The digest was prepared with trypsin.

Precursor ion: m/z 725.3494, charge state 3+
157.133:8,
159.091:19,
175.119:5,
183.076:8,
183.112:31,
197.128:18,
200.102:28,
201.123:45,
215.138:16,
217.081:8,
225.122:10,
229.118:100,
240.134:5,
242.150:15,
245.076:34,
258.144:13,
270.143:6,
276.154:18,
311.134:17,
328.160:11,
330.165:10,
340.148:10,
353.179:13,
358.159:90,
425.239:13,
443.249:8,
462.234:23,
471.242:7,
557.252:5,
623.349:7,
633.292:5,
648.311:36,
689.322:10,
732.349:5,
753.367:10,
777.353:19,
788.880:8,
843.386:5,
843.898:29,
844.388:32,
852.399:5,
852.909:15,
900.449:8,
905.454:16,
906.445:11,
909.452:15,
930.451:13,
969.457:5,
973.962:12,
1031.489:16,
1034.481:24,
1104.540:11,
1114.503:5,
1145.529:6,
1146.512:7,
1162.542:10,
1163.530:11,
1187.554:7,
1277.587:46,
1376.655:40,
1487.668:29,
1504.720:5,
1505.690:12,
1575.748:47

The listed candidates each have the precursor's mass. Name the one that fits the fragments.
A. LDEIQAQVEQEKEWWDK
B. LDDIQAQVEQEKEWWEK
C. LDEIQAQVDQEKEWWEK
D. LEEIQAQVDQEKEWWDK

C

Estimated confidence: almost certain
Marked peaks: imm. W = 159.091, int(QA) = 200.102, a2 = 201.123, int(DE-CO) = 217.081, b2 = 229.118, int(IQ) = 242.150, int(DE) = 245.076, y2-H2O = 258.144, y2 = 276.154, int(QAQ) = 328.160, a3 = 330.165, b3-H2O = 340.148, b3 = 358.159, a4 = 443.249, y3 = 462.234, b4 = 471.242, y4 = 648.311, y5 = 777.353, y13-H2O++ = 843.386, y13-NH3++ = 843.898, y13++ = 852.399, y14-NH3++ = 900.449, y6 = 905.454, y7 = 1034.481, y8-NH3 = 1145.529, y8 = 1162.542, y9 = 1277.587, y10 = 1376.655, y11-NH3 = 1487.668, y11 = 1504.720, y12 = 1575.748